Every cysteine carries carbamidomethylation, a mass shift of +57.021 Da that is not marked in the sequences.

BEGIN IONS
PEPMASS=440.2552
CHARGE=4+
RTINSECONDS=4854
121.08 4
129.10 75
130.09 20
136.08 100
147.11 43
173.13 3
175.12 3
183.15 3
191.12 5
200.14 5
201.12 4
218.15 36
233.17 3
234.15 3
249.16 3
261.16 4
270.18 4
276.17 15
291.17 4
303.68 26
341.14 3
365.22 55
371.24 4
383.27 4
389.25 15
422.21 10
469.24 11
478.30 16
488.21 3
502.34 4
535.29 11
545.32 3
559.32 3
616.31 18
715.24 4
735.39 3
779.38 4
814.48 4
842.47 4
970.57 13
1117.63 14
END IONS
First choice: FKIIKPDGAFYIFAK (0.99)
Calculated mass: 1756.9916 Da
Intensity explained: 77%
Cleavages seen: 9 of 14
Source protein: Aminotransferase (IGS65_007805, A0AAX1K1Z3)
Residues: 312-326
Observed mass: 1756.992 Da
Order not fixed by the main ion series: F1-K2, K5-A9
Fragment assignments:
m/z 147.11: y1
m/z 218.15: y2
m/z 365.22: y3
m/z 478.30: y4
m/z 276.17: b2
m/z 389.25: b3
m/z 502.34: b4
m/z 970.57: b9
m/z 1117.63: b10
m/z 559.32: b10^2+
m/z 129.10: y1-H2O
m/z 130.09: y1-NH3
m/z 200.14: y2-H2O
m/z 201.12: y2-NH3
m/z 371.24: b3-H2O
m/z 233.17: int(IF-CO)
m/z 261.16: int(IF)
m/z 341.14: int(PDGA)
m/z 488.21: int(PDGAF)
m/z 136.08: Imm-Y

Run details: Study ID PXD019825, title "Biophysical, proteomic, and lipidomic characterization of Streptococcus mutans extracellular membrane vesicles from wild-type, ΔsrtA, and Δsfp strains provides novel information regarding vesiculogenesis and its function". The sample derives from Streptococcus mutans serotype C. Experimental condition: material: cytoplasmic membrane; medium: Terleckyj defined medium; genotype: wild type. The digestion used trypsin. Instrument of acquisition: Q Exactive HF.